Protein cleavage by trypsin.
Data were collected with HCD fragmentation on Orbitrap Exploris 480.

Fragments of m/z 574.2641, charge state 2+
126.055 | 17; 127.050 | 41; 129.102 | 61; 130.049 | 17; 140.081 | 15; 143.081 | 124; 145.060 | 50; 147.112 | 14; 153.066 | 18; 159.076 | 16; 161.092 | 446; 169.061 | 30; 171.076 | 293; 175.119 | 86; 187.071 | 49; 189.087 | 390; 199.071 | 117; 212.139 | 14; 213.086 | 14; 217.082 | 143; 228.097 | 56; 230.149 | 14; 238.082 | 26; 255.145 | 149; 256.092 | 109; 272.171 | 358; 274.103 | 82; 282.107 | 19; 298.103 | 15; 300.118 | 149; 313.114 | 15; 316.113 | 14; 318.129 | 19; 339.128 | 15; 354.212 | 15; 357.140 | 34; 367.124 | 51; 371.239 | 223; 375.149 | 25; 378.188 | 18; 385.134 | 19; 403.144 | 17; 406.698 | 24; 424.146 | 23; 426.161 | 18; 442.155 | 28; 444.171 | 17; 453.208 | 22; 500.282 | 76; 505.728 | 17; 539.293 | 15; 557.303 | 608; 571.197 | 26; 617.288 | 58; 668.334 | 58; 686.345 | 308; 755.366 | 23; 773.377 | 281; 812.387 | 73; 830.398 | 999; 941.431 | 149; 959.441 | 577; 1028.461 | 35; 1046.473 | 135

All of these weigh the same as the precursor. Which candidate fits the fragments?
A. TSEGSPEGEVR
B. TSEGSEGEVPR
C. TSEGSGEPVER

It's B: TSEGSEGEVPR. Count of matched b and y ions: 9 for A, 13 for B and 10 for C.

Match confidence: firm
Assigned peaks: 830.398 [y8]; 557.303 [y5]; 959.441 [y9]; 161.092 [a2]; 189.087 [b2]; 272.171 [y2]; 686.345 [y6]; 171.076 [b2-H2O]; 773.377 [y7]; 371.239 [y3]; 255.145 [y2-NH3]; 941.431 [y9-H2O]; 300.118 [b3-H2O]; 217.082 [int. SE]; 1046.473 [y10]; 199.071 [int. SE-H2O]; 256.092 [int. SEG-H2O]; 175.119 [y1]; 274.103 [int. SEG]; 500.282 [y4]; 812.387 [y8-H2O]; 668.334 [y6-H2O]; 145.060 [int. GS]; 187.071 [int. EG]; 127.050 [int. GS-H2O]; 1028.461 [y10-H2O]; 357.140 [b4-H2O]; 169.061 [int. EG-H2O]; 375.149 [b4]; 406.698 [y8-H2O^2]; 755.366 [y7-H2O]; 318.129 [b3]; 378.188 [y7-H2O^2]; 444.171 [b5-H2O]; 403.144 [int. EGSE]; 159.076 [int. EG-CO]; 298.103 [int. EGE-H2O]; 354.212 [y3-NH3]; 539.293 [y5-H2O]; 316.113 [int. EGE]